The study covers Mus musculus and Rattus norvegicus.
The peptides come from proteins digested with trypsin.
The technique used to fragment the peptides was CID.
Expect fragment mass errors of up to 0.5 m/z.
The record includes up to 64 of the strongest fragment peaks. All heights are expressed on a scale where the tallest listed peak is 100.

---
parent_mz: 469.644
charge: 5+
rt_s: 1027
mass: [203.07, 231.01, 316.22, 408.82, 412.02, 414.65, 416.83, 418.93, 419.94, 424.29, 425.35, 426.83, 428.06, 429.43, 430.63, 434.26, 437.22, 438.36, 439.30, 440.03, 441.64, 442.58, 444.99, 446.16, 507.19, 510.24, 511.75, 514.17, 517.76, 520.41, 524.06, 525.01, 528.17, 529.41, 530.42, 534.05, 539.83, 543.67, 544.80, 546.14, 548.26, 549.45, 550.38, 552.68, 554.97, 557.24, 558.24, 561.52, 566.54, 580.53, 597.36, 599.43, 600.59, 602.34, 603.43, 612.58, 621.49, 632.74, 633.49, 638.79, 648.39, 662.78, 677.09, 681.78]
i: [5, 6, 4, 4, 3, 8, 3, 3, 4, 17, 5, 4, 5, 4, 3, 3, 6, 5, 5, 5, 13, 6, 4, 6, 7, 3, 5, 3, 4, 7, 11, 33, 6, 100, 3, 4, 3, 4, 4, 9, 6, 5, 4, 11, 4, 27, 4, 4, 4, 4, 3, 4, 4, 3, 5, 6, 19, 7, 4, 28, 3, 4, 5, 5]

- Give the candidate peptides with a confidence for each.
  TEAEDTKAKEPSKPTETEKPK, probability 0.90

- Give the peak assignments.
  231.01 b2, 414.65 y11^3+ or b8-H2O^2+, 524.06 y14^3+, 529.41 y9^2+, 546.14 b5, 552.68 b10^2+, 602.34 y5, 621.49 y11^2+, 638.79 y17^3+

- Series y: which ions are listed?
  y5, y9, y11, y14 and y17.